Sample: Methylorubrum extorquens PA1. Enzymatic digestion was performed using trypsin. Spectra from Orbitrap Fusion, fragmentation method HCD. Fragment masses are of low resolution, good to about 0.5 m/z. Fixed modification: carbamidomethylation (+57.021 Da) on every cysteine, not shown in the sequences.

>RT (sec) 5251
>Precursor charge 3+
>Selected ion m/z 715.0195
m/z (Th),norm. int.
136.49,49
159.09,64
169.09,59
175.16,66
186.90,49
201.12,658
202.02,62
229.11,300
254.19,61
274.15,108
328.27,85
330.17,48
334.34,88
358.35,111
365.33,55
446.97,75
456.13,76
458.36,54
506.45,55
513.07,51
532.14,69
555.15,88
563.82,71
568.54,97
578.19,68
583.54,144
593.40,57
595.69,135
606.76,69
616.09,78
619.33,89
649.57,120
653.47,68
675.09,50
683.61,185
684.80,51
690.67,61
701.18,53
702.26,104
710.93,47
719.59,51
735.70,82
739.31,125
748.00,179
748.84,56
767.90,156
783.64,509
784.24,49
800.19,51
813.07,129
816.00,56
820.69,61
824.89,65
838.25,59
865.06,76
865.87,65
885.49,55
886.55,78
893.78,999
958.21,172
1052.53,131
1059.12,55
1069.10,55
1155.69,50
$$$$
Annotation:
175.16: y1
595.69: y5
555.15: y9++
583.54: y10++
619.33: y11++
683.61: y12++
748.00: y13++
783.64: y14++
865.06: y15++
893.78: y16++
958.21: y17++
229.11: b2
358.35: b3
649.57: b6
739.31: y13-H2O++
201.12: a2
Best match: DLEGYAEEAGERLDALVHR
Certainty: confident, 99%
Modifications: none
Monoisotopic mass: 2142.0342 Da
Precursor mass error: +1.2 ppm
Explained intensity: 55%
Cleavages seen: 11 of 18
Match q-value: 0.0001
Neutral mass: 2142.037 Da
Order not shown by the fragments: D1-L2, E11-D14, A15-H18